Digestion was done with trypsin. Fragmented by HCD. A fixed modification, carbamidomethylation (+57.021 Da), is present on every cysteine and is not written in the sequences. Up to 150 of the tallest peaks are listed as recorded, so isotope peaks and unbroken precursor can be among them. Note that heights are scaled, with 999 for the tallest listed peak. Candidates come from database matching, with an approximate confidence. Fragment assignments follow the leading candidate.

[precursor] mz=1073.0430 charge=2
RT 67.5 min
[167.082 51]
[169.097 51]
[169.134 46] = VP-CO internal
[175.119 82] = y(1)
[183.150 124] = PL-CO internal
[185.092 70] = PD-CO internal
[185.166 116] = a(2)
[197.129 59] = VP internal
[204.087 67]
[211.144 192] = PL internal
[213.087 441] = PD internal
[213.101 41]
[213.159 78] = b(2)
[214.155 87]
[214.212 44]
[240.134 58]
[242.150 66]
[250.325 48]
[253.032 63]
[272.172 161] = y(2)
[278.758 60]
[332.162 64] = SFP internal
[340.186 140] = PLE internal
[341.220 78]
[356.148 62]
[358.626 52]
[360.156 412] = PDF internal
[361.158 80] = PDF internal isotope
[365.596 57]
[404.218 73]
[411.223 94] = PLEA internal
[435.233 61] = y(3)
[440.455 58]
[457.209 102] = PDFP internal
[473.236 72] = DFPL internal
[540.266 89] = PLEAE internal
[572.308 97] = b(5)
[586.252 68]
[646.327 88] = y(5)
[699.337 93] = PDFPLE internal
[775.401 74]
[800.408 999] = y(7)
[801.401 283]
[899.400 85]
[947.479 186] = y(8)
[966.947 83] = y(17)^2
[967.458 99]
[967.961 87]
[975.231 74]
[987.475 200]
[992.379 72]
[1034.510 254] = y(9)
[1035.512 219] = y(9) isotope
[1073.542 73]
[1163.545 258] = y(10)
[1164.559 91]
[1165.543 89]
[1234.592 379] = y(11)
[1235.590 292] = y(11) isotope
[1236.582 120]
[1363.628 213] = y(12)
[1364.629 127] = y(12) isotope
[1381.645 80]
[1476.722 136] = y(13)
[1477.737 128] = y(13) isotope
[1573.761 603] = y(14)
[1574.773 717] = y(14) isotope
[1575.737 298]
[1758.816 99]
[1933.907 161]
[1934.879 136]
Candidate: IVPDFPLEAESFPGPNYPR
Reliability: 99%
Modifications: none
Mass error: +6.3 ppm
Intensity explained: 70%
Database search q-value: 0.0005
Observed mass: 2144.071 Da
Termini: one end was not made by the enzyme
Order not fixed by the main ion series: I1-V2, P3-F5, P13-G14, P15-N16